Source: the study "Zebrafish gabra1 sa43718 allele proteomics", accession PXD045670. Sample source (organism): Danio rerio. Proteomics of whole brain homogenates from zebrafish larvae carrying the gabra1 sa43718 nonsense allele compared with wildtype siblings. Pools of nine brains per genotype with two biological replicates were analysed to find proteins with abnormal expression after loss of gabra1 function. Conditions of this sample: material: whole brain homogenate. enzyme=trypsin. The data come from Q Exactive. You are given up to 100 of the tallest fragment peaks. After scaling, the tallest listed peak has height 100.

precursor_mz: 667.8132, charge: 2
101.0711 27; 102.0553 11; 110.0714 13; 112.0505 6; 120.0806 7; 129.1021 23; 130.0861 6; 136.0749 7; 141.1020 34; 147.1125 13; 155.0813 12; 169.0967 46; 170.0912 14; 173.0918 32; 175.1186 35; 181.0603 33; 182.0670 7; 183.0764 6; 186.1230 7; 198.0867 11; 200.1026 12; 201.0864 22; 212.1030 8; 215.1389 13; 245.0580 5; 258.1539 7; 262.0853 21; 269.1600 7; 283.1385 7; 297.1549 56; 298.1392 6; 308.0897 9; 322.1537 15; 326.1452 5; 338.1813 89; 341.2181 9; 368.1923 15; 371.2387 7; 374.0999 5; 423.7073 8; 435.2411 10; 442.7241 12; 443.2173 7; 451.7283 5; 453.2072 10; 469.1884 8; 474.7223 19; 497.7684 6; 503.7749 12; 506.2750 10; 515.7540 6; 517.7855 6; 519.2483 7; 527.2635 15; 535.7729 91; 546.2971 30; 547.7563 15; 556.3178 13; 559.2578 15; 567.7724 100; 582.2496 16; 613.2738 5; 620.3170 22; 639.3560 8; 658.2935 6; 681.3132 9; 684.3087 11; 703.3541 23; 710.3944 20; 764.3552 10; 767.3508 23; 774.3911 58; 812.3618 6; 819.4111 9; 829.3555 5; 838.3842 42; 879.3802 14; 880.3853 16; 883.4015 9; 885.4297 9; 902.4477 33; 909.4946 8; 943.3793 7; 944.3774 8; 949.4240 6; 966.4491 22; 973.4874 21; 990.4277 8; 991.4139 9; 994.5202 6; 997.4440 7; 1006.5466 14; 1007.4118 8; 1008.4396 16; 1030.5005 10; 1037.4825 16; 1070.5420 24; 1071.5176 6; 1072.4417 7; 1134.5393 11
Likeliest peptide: AEPAQAM[+15.9949]NALM[+15.9949]R
Reliability: confident
Formula: C53H91N17O19S2
Calculated monoisotopic mass: 1333.6119 Da
Share of listed intensity explained: 48%
Cleavages seen: 10 of 11
Observed mass: 1333.612 Da
Peak identities: [(101.0711, "immonium Q"), (102.0553, "immonium E"), (173.0918, "a2"), (175.1186, "y1"), (183.0764, "b2-H2O"), (201.0864, "b2"), (258.1539, "y2-CH4SO"), (297.1549, "internal-PAQ"), (298.1392, "b3"), (322.1537, "y2"), (368.1923, "internal-PAQA"), (371.2387, "y3-CH4SO"), (435.2411, "y3"), (506.2750, "y4"), (519.2483, "y9++"), (535.7729, "y10-CH4SO++"), (556.3178, "y5-CH4SO"), (559.2578, "y10-NH3++"), (567.7724, "y10++"), (620.3170, "y5"), (703.3541, "y6-CH4SO"), (767.3508, "y6"), (774.3911, "y7-CH4SO"), (829.3555, "b8"), (838.3842, "y7"), (902.4477, "y8-CH4SO"), (949.4240, "y8-NH3"), (966.4491, "y8"), (973.4874, "y9-CH4SO"), (1037.4825, "y9"), (1070.5420, "y10-CH4SO"), (1134.5393, "y10")]